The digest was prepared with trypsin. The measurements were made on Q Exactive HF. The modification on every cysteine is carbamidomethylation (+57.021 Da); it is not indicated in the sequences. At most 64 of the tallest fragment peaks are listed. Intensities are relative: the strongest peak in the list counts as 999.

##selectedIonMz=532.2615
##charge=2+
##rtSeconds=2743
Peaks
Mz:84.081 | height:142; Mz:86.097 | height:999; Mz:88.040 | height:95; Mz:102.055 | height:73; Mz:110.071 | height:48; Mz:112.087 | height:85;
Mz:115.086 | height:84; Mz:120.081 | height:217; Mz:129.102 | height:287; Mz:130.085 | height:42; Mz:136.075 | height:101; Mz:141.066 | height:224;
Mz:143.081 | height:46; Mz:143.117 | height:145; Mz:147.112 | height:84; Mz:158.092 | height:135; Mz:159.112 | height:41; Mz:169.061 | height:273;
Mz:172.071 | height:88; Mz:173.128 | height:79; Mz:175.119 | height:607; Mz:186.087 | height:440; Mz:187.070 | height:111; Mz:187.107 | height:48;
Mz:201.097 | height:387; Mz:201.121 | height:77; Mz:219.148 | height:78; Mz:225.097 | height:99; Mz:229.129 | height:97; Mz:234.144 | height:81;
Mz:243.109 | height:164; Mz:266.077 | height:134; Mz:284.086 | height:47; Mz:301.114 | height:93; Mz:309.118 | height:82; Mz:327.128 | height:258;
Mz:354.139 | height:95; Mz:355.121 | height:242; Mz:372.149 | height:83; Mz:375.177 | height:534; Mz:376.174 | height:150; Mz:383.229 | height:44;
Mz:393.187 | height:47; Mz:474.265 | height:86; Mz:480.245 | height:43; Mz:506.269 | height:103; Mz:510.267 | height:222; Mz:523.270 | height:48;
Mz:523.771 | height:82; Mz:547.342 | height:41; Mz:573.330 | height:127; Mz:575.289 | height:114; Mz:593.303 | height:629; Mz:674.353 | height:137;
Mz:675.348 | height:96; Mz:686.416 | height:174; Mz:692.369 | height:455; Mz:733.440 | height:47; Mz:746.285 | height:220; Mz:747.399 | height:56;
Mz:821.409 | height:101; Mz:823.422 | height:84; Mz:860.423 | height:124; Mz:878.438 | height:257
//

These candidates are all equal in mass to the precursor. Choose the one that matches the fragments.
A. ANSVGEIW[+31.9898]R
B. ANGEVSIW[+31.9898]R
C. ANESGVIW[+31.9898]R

Chosen: B (ANGEVSIW[+31.9898]R). b and y ions matched in the spectrum: 5 for A, 10 for B and 5 for C.

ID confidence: 90%
Annotation:
immonium L/I 86.097
immonium E 102.055
immonium R-NH3 112.087
a(2) 158.092
int. VS-CO 159.112
b(2)-NH3 169.061
int. NG 172.071
int. SI-CO 173.128
y(1) 175.119
b(2) 186.087
int. GE 187.070
int. VS 187.107
int. SI 201.121
b(3)-H2O 225.097
b(3) 243.109
int. NGE 301.114
b(4)-H2O 354.139
b(4)-NH3 355.121
b(4) 372.149
y(2)-H2O 375.177
y(2) 393.187
y(3) 506.269
y(4)-H2O 575.289
y(4) 593.303
y(5)-H2O 674.353
y(5)-NH3 675.348
y(5) 692.369
y(6) 821.409
y(7)-H2O 860.423
y(7) 878.438